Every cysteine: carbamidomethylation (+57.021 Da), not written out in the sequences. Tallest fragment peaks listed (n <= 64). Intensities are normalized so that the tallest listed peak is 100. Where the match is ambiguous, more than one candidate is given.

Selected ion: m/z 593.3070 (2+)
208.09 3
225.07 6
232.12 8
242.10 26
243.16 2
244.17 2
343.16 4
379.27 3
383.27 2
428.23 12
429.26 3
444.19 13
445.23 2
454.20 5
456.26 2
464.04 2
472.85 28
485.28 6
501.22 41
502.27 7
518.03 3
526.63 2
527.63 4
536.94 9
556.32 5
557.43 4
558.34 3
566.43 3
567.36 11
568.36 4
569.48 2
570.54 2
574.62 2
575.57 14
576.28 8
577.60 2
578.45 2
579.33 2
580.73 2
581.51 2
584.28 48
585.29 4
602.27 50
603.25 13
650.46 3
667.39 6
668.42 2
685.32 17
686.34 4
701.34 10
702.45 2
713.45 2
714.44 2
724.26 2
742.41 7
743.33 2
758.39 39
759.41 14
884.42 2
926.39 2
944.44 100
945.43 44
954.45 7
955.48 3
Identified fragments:
b2-NH3 225.07
y2 232.12
b2 242.10
b3 428.23
b3 13C 429.26
y4 444.19
y4 13C 445.23
y9^2 472.85
b4 485.28
y5 501.22
y5 13C 502.27
y10^2 536.94
a5 556.32
b5-H2O 566.43
b5-NH3 567.36
b5-NH3 13C 568.36
y6 602.27
y6 13C 603.25
b6-H2O 667.39
b6-H2O 13C 668.42
b6 685.32
b6 13C 686.34
y7 701.34
y7 13C 702.45
b7 742.41
b7 13C 743.33
y8 758.39
y8 13C 759.41
y9 944.44
y9 13C 945.43
b9 954.45
b9 13C 955.48
First choice: LQWGVTGPDGR
Est. probability: 0.99
Mods: none
Calculated monoisotopic mass: 1184.5938 Da
Error: +4.7 ppm
Share of listed intensity explained: 78%
Protein match: Probable arabinosyltransferase A (embA, P9WNL9)
Species: Mycobacterium tuberculosis
Neutral mass: 1184.599 Da
Order taken from the database: P8-D9, G10-R11

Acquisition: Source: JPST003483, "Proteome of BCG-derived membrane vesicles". Sampled organism(s): Mycobacterium tuberculosis variant bovis BCG. Protein cleavage by trypsin. Instrument: LTQ Orbitrap Velos Pro. Low-resolution MS/MS; allow 0.5 m/z on fragment masses.